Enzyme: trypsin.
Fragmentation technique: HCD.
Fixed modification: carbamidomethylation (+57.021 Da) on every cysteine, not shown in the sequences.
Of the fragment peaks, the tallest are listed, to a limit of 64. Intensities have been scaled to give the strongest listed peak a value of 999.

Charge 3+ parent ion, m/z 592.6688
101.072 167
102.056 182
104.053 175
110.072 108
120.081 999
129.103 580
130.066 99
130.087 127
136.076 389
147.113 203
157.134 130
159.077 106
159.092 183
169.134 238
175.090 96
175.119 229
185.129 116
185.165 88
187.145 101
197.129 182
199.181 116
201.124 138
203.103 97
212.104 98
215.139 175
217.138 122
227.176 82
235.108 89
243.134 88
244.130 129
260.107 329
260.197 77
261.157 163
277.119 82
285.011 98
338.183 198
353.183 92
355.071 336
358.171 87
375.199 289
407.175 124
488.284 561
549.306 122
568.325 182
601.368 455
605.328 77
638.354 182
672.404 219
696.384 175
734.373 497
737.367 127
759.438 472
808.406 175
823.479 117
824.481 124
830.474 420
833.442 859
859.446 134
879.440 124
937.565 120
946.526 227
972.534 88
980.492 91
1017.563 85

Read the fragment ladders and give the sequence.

The uncharged mass of the precursor at m/z 592.6688 (3+) is 1774.985 Da.

Series: y; read from: C-terminus; start: water plus a proton (19.018):
y1 147.113: +128.095 = K
y2 261.157: +114.044 = N
y3 375.199: +114.042 = N
y4 488.284: +113.085 = L/I
y5 601.368: +113.084 = L/I
y6 672.404: +71.036 = A
y7 759.438: +87.034 = S
y8 830.474: +71.036 = A
MH+ - last y ion: 945.52 = a stretch that the mass alone does not identify

Starting from a proton (1.007), the b series reads from the N-terminus:
b? 605.328: +604.321 = a stretch that the mass alone does not identify
b? 734.373: +129.045 = E
b? 833.442: +99.069 = V
b? 946.526: +113.084 = L/I
b? 1017.563: +71.037 = A

That gives {604.321}EVLASALLNNK; these steps do not settle the rest. Each L may be isoleucine.

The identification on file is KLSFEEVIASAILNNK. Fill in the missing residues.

Gap 604.321 -> KLSFE (604.322)
Peptide mass: 1774.983 Da (calculated).

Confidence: 99%
Peaks accounted for: 147.11 y1, 261.16 y2, 375.20 y3, 488.28 y4, 601.37 y5, 672.40 y6, 759.44 y7, 830.47 y8, 605.33 b5, 734.37 b6, 833.44 b7, 946.53 b8, 1017.56 b9, 129.10 y1-H2O, 130.09 y1-NH3, 244.13 y2-NH3, 358.17 y3-NH3, 157.13 IA-CO internal, 159.08 AS internal, 185.13 IA internal, 199.18 IL-CO internal, 201.12 LS internal, 227.18 IL internal, 235.11 SF internal, 277.12 FE internal, 102.06 immonium E, 120.08 immonium F
Further peaks fit a co-eluting peptide: DKTSPFELYQFFVR [z=3] - 175.12 y1, 568.33 y4, 696.38 y5, 859.45 y6, 972.53 y7